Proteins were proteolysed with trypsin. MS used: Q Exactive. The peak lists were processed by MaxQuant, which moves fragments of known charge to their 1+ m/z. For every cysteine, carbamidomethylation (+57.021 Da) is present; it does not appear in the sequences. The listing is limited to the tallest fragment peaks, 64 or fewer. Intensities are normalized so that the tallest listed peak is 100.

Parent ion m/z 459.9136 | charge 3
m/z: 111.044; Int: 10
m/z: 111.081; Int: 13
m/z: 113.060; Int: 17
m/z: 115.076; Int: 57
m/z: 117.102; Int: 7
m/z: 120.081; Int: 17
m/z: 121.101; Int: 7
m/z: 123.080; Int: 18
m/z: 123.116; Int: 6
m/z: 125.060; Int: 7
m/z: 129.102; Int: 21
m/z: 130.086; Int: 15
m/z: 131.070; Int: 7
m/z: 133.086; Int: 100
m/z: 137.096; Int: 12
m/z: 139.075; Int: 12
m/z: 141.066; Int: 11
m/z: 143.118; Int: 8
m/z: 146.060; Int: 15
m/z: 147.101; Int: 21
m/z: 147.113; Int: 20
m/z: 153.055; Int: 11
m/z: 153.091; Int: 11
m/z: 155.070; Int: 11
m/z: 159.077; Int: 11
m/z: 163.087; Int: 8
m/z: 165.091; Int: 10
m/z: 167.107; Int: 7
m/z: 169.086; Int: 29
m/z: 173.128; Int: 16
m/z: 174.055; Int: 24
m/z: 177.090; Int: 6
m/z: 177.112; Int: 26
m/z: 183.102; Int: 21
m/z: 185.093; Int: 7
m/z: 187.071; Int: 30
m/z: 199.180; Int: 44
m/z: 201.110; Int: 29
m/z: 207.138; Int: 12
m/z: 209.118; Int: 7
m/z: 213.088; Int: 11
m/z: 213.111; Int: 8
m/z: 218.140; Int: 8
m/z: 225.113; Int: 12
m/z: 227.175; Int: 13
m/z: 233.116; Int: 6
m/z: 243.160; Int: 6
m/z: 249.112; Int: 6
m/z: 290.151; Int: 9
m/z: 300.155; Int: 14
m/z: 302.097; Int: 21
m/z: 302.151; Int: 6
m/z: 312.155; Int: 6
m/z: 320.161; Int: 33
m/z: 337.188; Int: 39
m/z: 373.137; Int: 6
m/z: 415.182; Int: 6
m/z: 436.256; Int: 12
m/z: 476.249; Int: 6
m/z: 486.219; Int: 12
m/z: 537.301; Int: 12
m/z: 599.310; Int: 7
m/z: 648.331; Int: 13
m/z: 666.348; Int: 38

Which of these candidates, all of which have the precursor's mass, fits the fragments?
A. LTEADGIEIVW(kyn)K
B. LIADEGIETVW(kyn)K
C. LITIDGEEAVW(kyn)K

Best fit: B
The matched b and y ions number 3 for A, 7 for B and 4 for C.

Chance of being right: 90%
Identified fragments: y1-H2O 129.10, y1-NH3 130.09, y1 147.11, a2 199.18, b2 227.18, int. IAD 300.16, int. DEG 302.10, y2-NH3 320.16, y2 337.19, int. ADEG 373.14, int. DEGI 415.18, y3 436.26, y4 537.30, b6 599.31, y5-H2O 648.33, y5 666.35